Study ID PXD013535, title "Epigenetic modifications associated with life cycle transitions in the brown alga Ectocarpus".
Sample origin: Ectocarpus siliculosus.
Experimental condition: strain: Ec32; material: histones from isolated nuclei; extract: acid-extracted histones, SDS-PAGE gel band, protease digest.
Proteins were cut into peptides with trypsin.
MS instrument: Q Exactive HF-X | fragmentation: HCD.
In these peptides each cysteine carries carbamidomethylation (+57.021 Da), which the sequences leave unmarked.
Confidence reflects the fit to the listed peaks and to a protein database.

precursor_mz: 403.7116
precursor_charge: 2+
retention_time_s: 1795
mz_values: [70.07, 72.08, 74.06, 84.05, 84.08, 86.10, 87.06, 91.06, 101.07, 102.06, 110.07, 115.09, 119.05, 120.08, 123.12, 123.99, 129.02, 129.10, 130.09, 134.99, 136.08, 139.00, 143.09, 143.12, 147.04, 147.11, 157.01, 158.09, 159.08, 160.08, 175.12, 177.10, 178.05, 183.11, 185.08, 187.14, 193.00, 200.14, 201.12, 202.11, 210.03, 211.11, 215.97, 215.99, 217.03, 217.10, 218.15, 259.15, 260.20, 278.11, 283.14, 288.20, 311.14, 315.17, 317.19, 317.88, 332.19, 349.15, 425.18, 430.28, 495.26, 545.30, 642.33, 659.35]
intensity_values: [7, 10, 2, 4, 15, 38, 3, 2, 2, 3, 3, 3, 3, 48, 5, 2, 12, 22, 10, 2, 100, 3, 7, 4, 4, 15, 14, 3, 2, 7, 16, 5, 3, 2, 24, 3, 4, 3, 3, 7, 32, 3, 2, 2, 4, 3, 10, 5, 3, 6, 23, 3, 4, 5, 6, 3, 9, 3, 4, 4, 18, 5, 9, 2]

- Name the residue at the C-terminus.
  R (arginine).

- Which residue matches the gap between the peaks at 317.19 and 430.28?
  The step is 113.09; leucine or isoleucine (L/I) has residue mass 113.08 and matches it.

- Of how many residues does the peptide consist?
  Length: 7 residues.

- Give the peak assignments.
  175.12 y1 +R, 317.19 y3 +AA, 430.28 y4 +L, 545.30 y5 +D, 659.35 y6 +N, 158.09 y1-NH3, 642.33 y6-NH3, 349.15 a3, 86.10 Imm-L/I, 87.06 Imm-N, 120.08 Imm-F

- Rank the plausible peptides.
  #1 FNDLAAR | confident, 99%

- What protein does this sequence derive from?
  VDE lipocalin domain-containing protein (VDR, D7FSB2), residues 92 to 98.

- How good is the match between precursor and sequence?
  With a calculated m/z of 403.7114, the error comes to +0.5 ppm.

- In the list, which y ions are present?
  y1, y3, y4, y5 and y6.